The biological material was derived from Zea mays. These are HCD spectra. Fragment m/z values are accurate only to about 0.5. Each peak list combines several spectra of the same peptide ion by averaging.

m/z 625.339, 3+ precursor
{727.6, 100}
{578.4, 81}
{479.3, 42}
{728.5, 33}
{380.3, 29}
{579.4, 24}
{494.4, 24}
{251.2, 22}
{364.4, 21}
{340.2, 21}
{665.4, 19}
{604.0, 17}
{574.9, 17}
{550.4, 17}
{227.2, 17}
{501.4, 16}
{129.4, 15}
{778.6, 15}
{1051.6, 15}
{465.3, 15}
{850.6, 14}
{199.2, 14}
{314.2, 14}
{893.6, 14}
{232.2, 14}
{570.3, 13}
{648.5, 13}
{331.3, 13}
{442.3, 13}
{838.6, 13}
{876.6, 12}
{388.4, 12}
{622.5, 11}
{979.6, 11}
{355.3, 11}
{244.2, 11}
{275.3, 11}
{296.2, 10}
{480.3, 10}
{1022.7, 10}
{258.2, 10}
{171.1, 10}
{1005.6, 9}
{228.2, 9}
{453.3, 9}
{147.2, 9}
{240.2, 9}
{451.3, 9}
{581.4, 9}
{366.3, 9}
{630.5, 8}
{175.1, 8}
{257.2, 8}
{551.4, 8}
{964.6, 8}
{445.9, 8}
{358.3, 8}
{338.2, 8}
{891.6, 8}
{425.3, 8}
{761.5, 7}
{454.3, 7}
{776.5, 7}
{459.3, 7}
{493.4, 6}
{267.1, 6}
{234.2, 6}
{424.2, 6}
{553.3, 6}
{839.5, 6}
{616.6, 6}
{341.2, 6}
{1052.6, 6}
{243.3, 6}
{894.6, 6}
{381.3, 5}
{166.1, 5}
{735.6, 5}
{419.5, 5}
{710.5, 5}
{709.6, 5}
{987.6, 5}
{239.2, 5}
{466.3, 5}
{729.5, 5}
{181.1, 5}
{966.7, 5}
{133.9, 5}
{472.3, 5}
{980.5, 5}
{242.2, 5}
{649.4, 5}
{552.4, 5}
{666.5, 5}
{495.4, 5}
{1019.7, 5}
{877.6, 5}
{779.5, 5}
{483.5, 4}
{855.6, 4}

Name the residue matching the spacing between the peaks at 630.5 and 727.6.
The residue mass of proline (P) is 97.1, which matches the gap of 97.1.

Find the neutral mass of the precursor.
1872.995 Da, obtained as 3 × (m/z − 1.00728).

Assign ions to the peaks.
147.2 = y1, 240.2 = b4^2, 251.2 = b2, 257.2 = y2-18, 258.2 = y2-17, 275.3 = y2, 338.2 = b6^2, 364.4 = y6^2, 380.3 = b3, 381.3 = b3+i, 388.4 = y3, 451.3 = a4, 479.3 = b4, 480.3 = b4+i, 501.4 = y4, 578.4 = b5, 579.4 = b5+i, 630.5 = y5, 709.6 = y6-18, 710.5 = y6-17, 727.6 = y6, 728.5 = y6+i, 776.5 = b7, 838.6 = y7-17, 839.5 = y7-17+i, 855.6 = y7, 891.6 = b8, 1019.7 = b9

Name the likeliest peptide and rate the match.
IHEVVPTDQQPELLQK
Confidence in the match: very high, 99%

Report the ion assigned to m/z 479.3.
The identity of the m/z 479.3 peak is b4: the first 4 residues (IHEV), charge 1+.

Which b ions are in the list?
b2, b3, b4, b5, b6, b7, b8 and b9.

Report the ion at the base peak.
m/z 727.6 is identified as y6, representing the last 6 residues (PELLQK), charge 1+.